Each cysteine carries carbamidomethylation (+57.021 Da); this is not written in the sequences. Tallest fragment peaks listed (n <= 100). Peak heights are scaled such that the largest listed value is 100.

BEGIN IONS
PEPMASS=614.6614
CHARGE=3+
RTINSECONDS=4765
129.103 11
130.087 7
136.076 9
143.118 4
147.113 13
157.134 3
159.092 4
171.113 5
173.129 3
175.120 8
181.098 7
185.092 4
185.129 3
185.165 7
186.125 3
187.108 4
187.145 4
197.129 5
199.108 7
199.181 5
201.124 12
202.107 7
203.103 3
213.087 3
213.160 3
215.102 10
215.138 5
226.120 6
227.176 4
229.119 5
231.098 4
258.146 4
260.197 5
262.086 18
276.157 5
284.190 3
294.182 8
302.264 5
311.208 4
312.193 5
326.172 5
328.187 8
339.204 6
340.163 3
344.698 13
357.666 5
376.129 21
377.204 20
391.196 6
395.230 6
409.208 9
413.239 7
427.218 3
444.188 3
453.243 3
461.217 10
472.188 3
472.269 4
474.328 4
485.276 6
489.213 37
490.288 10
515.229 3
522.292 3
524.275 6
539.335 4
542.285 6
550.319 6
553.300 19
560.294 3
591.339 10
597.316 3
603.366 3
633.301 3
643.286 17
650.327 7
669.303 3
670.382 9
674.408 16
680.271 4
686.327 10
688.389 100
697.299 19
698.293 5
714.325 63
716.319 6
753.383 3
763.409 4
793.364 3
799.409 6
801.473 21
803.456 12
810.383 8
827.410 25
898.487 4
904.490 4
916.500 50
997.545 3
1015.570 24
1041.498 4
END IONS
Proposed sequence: NM(+15.99)NLPGAIVDLPTLTEK
Confidence: 0.99
Mods: oxidation on M2
Calculated monoisotopic mass: 1840.9605 Da
Matched intensity: 77%
Backbone bonds with an ion: 14 of 16
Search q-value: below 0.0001
Species: Ectocarpus siliculosus
Observed mass: 1840.962 Da
Residues whose order the peaks leave open: N1-M2, P5-G6
Matched peaks: 688.389 -> y6; 714.325 -> b7; 916.500 -> y8; 489.213 -> b4; 827.410 -> b8; 1015.570 -> y9; 801.473 -> y7; 376.129 -> b3; 377.204 -> y3; 697.299 -> b7-NH3; 553.300 -> int PGAIVD; 262.086 -> b2; 643.286 -> b6; 344.698 -> y6²⁺; 147.113 -> y1; 201.124 -> int DL-CO; 129.103 -> y1-H2O; 490.288 -> y4; 215.102 -> int VD; 461.217 -> a4; 591.339 -> y5; 686.327 -> a7; 670.382 -> y6-H2O; 810.383 -> b8-NH3; 328.187 -> int IVD; 294.182 -> int LPT-H2O; 199.108 -> int PT; 185.165 -> int IV-CO; 650.327 -> b7-CH4SO; 181.098 -> int PT-H2O; 130.087 -> y1-NH3; 413.239 -> int PTLT; 799.409 -> a8; 542.285 -> int PTLTE; 226.120 -> int PGA; 339.204 -> int LPGA; 171.113 -> int PT-CO; 215.138 -> int TL; 229.119 -> int DL; 197.129 -> int TL-H2O; 312.193 -> int LPT; 326.172 -> int DLP; 276.157 -> y2; 258.146 -> y2-H2O; 898.487 -> y8-H2O; 1041.498 -> b10; 763.409 -> b8-CH4SO; 231.098 -> int TE; 187.108 -> int VD-CO; 187.145 -> int TL-CO; 427.218 -> int DLPT; 213.160 -> int IV; 472.188 -> b4-NH3; 185.129 -> int AI; 213.087 -> int TE-H2O; 157.134 -> int AI-CO; 203.103 -> int TE-CO

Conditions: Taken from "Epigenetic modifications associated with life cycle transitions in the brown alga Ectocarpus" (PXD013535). Sample organism: Ectocarpus siliculosus. Conditions of this sample: strain: Ec32; material: histones from isolated nuclei; extract: acid-extracted histones, SDS-PAGE gel band, protease digest. The protein sample was treated with trypsin for digestion. Instrument used: Q Exactive HF-X. Fragmentation used: HCD.